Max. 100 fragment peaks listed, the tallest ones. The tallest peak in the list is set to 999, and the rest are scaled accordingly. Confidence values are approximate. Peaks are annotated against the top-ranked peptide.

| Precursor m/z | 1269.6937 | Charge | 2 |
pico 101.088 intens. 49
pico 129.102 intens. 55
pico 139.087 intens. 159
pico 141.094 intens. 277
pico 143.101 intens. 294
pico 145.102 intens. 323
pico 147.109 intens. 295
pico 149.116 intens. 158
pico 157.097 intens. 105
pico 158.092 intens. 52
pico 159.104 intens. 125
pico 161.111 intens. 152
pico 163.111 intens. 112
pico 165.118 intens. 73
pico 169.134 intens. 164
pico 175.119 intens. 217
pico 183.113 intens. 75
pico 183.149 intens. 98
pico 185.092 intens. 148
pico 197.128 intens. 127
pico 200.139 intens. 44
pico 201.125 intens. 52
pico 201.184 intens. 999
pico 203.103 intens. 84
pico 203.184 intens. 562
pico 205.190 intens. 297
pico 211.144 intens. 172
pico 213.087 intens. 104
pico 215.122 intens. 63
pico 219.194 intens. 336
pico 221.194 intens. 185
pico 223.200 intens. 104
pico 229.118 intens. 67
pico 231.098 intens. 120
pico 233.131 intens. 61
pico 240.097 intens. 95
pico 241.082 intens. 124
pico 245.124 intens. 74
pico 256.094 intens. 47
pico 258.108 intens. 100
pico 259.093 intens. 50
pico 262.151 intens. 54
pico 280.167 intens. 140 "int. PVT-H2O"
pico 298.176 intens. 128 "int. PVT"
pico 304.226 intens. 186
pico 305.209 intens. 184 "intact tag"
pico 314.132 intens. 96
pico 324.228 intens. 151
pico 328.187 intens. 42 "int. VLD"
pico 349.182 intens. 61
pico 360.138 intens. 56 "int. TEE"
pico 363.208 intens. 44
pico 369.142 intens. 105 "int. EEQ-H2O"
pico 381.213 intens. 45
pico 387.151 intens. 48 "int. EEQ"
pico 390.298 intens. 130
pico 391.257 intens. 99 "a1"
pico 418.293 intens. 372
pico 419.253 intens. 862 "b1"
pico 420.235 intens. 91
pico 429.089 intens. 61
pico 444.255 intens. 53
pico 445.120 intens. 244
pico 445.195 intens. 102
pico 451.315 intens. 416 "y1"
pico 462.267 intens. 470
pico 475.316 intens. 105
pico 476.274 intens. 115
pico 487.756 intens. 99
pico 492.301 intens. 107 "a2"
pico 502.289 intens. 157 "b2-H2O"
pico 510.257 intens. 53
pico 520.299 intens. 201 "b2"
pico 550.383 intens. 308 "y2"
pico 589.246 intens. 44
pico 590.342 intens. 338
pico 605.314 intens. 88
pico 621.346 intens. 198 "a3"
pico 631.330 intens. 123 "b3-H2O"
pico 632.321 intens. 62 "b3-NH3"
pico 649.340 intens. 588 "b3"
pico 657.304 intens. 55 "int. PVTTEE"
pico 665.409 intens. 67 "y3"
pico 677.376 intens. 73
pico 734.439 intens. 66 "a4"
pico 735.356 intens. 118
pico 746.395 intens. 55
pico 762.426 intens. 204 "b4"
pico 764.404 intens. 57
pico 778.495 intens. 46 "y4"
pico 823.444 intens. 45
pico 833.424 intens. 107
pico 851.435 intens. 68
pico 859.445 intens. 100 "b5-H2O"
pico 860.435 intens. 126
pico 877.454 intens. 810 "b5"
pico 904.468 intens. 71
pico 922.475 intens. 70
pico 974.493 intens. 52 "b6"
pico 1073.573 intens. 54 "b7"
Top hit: (+304.21)-NTELDPVTTEEQVLDVK(+304.21)
Reliability: 99%
Alternatives: none found
PTMs: an iTRAQ 8-plex tag on the N-terminus and an iTRAQ 8-plex tag on K17 | Error: +1.7 ppm | Backbone bonds with an ion: 11 of 16 | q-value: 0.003 | Source protein: Mitofusin-2 (Mfn2, Q8R500) | Residues whose order the peaks leave open: T8-V13

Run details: The sample is from Rattus rattus. Cleaved with trypsin. These are HCD spectra acquired on LTQ Orbitrap Velos.